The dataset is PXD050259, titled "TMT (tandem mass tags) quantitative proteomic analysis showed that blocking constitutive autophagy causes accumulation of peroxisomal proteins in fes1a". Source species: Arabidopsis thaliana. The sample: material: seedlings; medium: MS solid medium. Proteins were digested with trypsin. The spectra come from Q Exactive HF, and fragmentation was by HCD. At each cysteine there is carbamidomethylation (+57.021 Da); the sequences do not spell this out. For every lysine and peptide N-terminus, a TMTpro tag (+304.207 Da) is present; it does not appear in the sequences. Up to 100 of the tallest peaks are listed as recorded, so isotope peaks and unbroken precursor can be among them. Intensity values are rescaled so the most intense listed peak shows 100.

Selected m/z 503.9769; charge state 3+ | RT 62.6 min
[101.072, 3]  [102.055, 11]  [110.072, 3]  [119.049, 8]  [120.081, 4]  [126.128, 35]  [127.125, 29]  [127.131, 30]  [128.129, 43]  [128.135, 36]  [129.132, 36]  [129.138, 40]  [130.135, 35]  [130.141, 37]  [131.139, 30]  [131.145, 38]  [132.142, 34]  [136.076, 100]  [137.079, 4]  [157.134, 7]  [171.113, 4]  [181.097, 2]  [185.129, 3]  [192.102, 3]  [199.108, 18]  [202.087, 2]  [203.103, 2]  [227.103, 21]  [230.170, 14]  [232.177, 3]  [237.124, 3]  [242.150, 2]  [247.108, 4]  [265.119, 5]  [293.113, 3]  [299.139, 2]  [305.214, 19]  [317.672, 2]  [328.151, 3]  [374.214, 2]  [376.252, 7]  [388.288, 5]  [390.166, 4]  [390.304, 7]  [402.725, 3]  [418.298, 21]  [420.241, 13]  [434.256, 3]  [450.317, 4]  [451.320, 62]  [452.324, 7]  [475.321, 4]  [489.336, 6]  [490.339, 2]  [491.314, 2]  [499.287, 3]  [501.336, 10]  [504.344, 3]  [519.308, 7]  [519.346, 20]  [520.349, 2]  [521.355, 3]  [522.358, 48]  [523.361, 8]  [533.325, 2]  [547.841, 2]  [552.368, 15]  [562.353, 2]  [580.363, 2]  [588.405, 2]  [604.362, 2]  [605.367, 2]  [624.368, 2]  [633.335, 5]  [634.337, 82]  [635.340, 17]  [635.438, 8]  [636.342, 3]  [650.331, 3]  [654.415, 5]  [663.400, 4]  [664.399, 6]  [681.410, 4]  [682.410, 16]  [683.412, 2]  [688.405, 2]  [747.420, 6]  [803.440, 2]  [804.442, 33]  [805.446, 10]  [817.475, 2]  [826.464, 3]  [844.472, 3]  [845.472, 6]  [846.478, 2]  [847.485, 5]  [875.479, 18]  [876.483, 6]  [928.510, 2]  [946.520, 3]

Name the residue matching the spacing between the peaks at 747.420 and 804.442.
The interval measures 57.022 and matches glycine (G), residue mass 57.021.

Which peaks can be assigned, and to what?
mz,ion
126.13,reporter
127.13,reporter
127.13,reporter
128.13,reporter
128.14,reporter
129.13,reporter
129.14,reporter
130.14,reporter
130.14,reporter
131.14,reporter
131.15,reporter
132.14,reporter
242.15,internal IGA
305.21,tag ion
420.24,b1
451.32,y1
452.32,y1 isotope
491.31,a2
504.34,y2-H2O
519.31,b2
522.36,y2
523.36,y2 isotope
634.34,b3
635.34,b3 isotope
635.44,y3
636.34,b3 2nd isotope
747.42,b4
804.44,b5
805.45,b5 isotope
847.49,a6
875.48,b6
876.48,b6 isotope

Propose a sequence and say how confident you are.
DVDIGALAK - 99%
Looks chimeric with: LTYYTPEYETK (4+), giving b2 519.35, y2 552.37, y3 681.41, b3 682.41, y4 844.47, b4 845.47, b5 946.52